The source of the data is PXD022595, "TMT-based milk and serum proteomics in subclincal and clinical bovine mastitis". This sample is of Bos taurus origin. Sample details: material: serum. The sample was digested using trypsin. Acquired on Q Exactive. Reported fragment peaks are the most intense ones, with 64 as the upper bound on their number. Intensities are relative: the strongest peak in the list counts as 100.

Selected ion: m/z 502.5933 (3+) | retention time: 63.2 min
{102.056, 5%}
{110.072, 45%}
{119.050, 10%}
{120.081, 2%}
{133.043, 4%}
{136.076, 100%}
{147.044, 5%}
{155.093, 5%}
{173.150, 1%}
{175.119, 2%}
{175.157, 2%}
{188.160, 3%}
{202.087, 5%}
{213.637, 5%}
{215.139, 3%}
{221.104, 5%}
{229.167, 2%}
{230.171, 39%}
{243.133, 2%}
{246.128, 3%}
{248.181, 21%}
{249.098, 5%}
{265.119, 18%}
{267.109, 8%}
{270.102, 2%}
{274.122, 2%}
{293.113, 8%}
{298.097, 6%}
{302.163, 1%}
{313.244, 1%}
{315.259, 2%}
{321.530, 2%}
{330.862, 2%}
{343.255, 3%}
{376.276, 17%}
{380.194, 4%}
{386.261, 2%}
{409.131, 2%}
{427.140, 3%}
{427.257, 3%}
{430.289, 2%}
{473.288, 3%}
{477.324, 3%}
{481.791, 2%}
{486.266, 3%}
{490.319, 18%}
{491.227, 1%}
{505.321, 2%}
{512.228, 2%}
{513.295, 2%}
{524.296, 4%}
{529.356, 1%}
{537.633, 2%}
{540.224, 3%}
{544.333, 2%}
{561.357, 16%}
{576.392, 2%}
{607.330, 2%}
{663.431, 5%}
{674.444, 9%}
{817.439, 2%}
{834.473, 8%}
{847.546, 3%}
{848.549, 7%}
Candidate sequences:
1. YEIEHC(cam)LANK(tmt) [99%]
Modifications: carbamidomethylation on C6 and a TMT 6/10/11-plex tag on K10; Formula: C63[13C]4H105N16[15N]O20S; Calculated monoisotopic mass: 1504.7547 Da; Mass error: +2.2 ppm; From protein: Alpha-2-macroglobulin (A2M, Q7SIH1); Location: 558-567; Precursor neutral mass: 1504.758 Da; Order taken from the database: Y1-E2, I3-E4
Annotation: 102.056 -> imm. E | 110.072 -> imm. H | 133.043 -> imm. C(cam) | 136.076 -> imm. Y | 215.139 -> int. EI-CO | 230.171 -> tag ion | 243.133 -> int. EI | 246.128 -> int. C(cam)L-CO | 249.098 -> int. EH-H2O | 265.119 -> a2+ | 267.109 -> int. EH | 270.102 -> int. HC(cam)-CO | 274.122 -> int. C(cam)L | 293.113 -> b2+ | 298.097 -> int. HC(cam) | 376.276 -> y1+ | 380.194 -> int. IEH | 409.131 -> int. EHC(cam)-H2O | 427.140 -> int. EHC(cam) | 473.288 -> y2-NH3+ | 486.266 -> y6++ | 490.319 -> y2+ | 540.224 -> int. IEHC(cam) | 544.333 -> y3-NH3+ | 561.357 -> y3+ | 607.330 -> y8++ | 674.444 -> y4+ | 817.439 -> y5-NH3+ | 834.473 -> y5+